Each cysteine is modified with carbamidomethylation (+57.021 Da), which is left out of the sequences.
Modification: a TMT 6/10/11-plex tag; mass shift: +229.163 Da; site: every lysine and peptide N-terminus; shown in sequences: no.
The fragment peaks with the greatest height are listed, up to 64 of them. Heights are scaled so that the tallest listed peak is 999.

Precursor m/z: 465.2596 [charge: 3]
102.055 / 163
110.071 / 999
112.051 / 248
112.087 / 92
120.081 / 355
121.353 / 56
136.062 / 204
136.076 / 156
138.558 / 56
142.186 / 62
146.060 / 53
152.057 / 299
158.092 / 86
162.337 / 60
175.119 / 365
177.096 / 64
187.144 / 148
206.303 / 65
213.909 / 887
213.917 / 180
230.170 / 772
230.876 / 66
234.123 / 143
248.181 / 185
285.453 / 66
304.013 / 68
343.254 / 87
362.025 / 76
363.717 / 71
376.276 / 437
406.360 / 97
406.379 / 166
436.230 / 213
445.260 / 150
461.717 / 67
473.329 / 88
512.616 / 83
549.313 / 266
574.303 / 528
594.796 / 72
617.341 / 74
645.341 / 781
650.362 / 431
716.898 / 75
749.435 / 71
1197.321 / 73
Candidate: NTEAVTLNFR
Estimated probability: 0.99
Modified residues: only the fixed ones
Formula: C58[13C]4H101N16[15N]O19
Calculated mass: 1392.7564 Da
Precursor mass error: +0.4 ppm
Share of listed intensity explained: 44%
Bond coverage: 7 of 9
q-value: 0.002
Taxon: Homo sapiens
Observed mass: 1392.757 Da
Order not shown by the fragments: N1-T2, N8-F9
Peaks accounted for: 645.341 -> b4 | 230.170 -> cleaved tag | 574.303 -> b3 | 650.362 -> y5 | 175.119 -> y1 | 120.081 -> imm. F | 549.313 -> y4 | 436.230 -> y3 | 102.055 -> imm. E | 445.260 -> b2 | 112.087 -> imm. R-NH3 | 158.092 -> y1-NH3 | 617.341 -> a4 | 749.435 -> y6

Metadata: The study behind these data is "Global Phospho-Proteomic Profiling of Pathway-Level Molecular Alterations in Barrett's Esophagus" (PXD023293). Species of origin: Homo sapiens. Conditions of this sample: material: esophageal biopsy; multiplexed: Barrett's esophagus, paired adjacent normal and non-Barrett's control biopsies. Digested with trypsin. Instrument used: Q Exactive HF-X. The peak lists were processed by MaxQuant, which moves fragments of known charge to their 1+ m/z.